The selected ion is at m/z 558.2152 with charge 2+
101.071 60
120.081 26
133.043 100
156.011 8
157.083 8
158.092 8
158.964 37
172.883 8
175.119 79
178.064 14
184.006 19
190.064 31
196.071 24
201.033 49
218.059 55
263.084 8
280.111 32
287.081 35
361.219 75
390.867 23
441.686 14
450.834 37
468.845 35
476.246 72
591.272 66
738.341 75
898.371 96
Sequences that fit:
1) GC[Carbamidomethyl]C[Carbamidomethyl]FDDSVR (prob. 99%)
Share of listed intensity explained: 62%
Bonds covered: 6 of 8
Species: Rattus norvegicus
Observed mass: 1114.416 Da
Residues the ladder does not order: G1-C2, S7-V8
Fragment ions:
  175.12 y1
  361.22 y3
  476.25 y4
  591.27 y5
  738.34 y6
  898.37 y7
  218.06 b2
  158.09 y1-NH3
  190.06 a2
  120.08 immonium F
  133.04 immonium C(cam)

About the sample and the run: The origin of the sample is Rattus norvegicus. Enzyme: trypsin.